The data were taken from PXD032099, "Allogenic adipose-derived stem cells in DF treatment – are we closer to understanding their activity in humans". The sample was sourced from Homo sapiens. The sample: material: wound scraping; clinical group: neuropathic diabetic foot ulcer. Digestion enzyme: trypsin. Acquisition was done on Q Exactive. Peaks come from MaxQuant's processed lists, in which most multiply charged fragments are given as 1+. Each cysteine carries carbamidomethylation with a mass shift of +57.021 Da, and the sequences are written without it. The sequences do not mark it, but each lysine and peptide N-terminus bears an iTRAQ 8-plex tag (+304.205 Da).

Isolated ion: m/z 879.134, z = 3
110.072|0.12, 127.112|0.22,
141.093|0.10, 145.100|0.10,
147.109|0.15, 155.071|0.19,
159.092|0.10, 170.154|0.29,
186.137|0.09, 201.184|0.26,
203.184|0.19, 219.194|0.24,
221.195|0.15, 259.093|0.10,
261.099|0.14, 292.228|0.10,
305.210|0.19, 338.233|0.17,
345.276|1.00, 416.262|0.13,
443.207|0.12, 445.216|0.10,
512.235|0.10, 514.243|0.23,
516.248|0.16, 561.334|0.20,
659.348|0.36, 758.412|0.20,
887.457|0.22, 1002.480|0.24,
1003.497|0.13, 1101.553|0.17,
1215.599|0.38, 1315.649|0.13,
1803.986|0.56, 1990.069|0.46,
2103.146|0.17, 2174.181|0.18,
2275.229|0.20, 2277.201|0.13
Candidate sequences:
#1 FAQLELSRAGLEQELEAGVGGR with an M+1 precursor 0.45
#2 FAQLELSRAGLEQ[+0.9840]ELEAGVGGR 0.15
#3 DLM[+15.9949]AWSRRVVVNELNNGVSR 0.05
Peak assignments (best match): 758.412 -> y8; 887.457 -> y9; 1990.069 -> b15